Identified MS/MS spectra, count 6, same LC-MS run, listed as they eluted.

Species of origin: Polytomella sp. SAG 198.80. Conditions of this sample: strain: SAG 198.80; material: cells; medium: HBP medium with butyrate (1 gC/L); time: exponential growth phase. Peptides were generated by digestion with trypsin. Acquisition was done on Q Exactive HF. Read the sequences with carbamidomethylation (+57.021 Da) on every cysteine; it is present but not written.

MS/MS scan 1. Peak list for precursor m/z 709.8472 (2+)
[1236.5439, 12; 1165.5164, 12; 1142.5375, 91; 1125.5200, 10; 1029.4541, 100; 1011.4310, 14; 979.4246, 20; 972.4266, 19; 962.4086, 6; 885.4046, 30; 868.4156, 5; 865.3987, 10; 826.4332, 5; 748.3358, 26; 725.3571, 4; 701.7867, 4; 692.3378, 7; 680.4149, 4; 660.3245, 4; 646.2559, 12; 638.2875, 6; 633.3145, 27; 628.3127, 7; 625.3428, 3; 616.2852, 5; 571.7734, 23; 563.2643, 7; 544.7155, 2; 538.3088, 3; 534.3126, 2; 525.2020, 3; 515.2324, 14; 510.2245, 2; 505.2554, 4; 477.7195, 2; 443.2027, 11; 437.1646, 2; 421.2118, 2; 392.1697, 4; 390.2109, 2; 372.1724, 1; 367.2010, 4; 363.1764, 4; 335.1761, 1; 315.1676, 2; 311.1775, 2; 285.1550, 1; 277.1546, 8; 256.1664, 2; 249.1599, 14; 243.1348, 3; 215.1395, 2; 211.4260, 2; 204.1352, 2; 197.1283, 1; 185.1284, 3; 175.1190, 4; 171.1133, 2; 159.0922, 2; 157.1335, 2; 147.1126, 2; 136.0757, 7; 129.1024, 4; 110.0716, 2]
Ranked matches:
  YLLGSHDQIGCR: confident
Peak assignments:
175.12: y1
392.17: y3
505.26: y4
633.31: y5
748.34: y6
885.40: y7
443.20: y7^2+
972.43: y8
1029.45: y9
515.23: y9^2+
1142.54: y10
571.77: y10^2+
628.31: y11^2+
277.15: b2
616.29: y5-NH3
477.72: y8-H2O^2+
1011.43: y9-H2O
1125.52: y10-NH3
563.26: y10-NH3^2+
249.16: a2
171.11: int. LG
110.07: imm(H)
136.08: imm(Y)

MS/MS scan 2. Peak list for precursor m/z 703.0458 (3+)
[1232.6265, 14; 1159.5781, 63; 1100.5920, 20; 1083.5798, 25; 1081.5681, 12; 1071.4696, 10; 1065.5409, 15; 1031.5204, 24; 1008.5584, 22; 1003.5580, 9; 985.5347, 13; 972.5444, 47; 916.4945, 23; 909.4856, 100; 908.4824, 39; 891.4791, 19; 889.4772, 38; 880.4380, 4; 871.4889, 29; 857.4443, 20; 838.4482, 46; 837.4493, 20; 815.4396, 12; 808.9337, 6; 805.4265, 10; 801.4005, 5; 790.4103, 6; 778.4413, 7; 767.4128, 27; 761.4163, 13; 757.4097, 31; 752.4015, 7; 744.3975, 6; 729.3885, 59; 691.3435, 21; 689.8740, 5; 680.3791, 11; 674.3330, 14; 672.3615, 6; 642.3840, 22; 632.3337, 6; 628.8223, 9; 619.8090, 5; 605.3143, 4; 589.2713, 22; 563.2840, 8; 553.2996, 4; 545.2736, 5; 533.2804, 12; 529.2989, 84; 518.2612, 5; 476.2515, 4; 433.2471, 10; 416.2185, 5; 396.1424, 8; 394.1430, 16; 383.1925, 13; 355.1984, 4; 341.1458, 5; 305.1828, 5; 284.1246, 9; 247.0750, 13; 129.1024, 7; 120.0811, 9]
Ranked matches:
  KAALDFLESFKQPVSGVDR: probable
Peak assignments:
632.33: y6
729.39: y7
857.44: y8
985.53: y9
689.87: b12^2+
909.49: b17^2+
120.08: imm(F)
Apparently also in the isolation window: FPGADTLLGPEMR/2 at m/z 702.35, with y5 589.27, y7 815.44, y8 916.49, y9 1031.52, y11 1159.58

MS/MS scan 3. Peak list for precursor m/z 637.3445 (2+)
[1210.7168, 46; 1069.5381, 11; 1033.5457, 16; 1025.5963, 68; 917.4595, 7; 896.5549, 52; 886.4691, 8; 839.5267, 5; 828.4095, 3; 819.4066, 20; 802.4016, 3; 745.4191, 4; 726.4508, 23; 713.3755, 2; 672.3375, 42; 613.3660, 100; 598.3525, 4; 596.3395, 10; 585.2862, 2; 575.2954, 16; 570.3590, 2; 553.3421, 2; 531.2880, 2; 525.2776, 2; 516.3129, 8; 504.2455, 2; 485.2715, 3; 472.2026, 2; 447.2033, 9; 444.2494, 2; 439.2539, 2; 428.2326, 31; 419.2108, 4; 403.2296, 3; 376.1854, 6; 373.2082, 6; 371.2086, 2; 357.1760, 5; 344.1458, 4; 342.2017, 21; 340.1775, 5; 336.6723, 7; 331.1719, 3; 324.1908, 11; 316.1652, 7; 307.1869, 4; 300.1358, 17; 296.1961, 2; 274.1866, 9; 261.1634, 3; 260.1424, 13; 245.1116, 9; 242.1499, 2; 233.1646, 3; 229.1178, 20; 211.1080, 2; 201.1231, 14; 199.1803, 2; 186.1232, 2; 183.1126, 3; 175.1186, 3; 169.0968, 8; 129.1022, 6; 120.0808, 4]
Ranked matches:
  EVLLFPAMKPE: confident
Peak assignments:
245.11: y2
373.21: y3
504.25: y4
672.34: y6
336.67: y6^2+
819.41: y7
229.12: b2
342.20: b3
211.11: b2-H2O
324.19: b3-H2O
201.12: a2
300.14: int. PAM
316.17: int. FPA
428.23: int. PAMK
447.20: int. FPAM
120.08: imm(F)

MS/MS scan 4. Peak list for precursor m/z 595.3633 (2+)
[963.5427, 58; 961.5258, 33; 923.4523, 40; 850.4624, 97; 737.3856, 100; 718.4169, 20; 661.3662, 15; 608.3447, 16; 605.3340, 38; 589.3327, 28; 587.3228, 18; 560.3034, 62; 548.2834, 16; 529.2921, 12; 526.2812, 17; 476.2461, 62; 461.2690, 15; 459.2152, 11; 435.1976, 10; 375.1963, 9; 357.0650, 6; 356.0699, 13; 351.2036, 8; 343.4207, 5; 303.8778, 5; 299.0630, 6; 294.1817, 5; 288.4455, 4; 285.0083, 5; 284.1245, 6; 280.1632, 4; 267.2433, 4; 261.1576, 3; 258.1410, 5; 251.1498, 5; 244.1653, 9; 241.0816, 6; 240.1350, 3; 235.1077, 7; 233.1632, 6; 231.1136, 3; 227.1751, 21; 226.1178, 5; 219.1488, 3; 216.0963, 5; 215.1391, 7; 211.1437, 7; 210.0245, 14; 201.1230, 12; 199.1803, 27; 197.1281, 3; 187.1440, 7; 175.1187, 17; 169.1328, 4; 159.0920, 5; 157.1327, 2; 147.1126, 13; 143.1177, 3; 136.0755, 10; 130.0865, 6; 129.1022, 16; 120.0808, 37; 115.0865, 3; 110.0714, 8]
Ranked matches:
  ILILEFSQVK: confident
Peak assignments:
147.11: y1
461.27: y4
608.34: y5
737.39: y6
850.46: y7
963.54: y8
227.18: b2
129.10: y1-H2O
130.09: y1-NH3
199.18: a2
120.08: imm(F)

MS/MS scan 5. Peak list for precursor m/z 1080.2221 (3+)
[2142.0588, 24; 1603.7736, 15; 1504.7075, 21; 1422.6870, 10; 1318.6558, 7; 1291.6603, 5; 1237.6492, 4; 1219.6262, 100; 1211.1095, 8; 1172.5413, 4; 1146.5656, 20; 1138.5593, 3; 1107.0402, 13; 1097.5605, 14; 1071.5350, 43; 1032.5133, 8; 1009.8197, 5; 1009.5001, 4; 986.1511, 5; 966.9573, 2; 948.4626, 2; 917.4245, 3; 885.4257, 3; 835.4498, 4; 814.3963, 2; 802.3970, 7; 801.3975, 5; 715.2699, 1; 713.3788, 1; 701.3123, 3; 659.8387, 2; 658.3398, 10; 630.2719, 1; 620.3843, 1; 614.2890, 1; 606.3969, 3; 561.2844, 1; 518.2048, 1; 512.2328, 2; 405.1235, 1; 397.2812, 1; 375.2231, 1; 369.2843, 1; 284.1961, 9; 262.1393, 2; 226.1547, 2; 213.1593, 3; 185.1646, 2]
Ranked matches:
  VIAISSDDPKAPLVNDVADVEREFPGELDK: probable
Peak assignments:
262.14: y2
375.22: y3
561.28: y5
658.34: y6
1318.66: y11
659.84: y11^2+
1504.71: y13
1603.77: y14
802.40: y14^2+
2142.06: y19
1071.54: y19^2+
1107.04: y20^2+
1219.63: y22^2+
1009.50: y28^3+
213.16: b2
284.20: b3
397.28: b4
801.40: b8
917.42: y8-NH3
1211.11: y22-NH3^2+
185.16: a2
369.28: a4
226.15: int. PK
405.12: int. SSDD
512.23: int. PGELD
606.40: int. PKAPLV

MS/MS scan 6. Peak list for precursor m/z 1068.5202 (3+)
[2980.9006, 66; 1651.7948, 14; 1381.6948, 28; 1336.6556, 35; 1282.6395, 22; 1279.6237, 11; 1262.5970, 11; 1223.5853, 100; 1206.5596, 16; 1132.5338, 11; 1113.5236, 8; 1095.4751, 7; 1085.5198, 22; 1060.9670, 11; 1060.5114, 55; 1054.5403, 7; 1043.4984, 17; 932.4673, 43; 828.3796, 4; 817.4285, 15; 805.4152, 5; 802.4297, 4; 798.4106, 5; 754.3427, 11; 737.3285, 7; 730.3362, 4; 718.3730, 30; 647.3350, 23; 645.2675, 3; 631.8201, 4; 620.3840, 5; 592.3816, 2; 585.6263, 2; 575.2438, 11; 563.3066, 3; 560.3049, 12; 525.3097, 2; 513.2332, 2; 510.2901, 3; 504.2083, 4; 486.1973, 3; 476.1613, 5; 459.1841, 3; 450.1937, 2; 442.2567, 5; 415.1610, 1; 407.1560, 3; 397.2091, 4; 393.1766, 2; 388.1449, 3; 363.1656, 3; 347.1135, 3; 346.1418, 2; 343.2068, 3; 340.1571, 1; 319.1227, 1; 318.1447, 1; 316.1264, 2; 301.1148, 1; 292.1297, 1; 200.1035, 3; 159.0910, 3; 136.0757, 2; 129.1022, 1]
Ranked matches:
  QAYSAAYKPALDICWEIYQDVASGNEIK: probable
Peak assignments:
560.30: y5
647.34: y6
718.37: y7
817.43: y8
932.47: y9
1060.51: y10
1223.59: y11
1336.66: y12
1651.79: y14
200.10: b2
363.17: b3
450.19: b4
1279.62: b12
129.10: y1-H2O
1043.50: y10-NH3
1206.56: y11-NH3
346.14: b3-NH3
504.21: b5-NH3
575.24: b6-NH3
737.33: b7-H2O
1262.60: b12-NH3
292.13: int. YQ
301.11: int. GNE
316.13: int. WE
388.14: int. SGNE
393.18: int. AYSA
397.21: int. PALD
407.16: int. YQD
476.16: int. CWE
510.29: int. PALDI
136.08: imm(Y)
159.09: imm(W)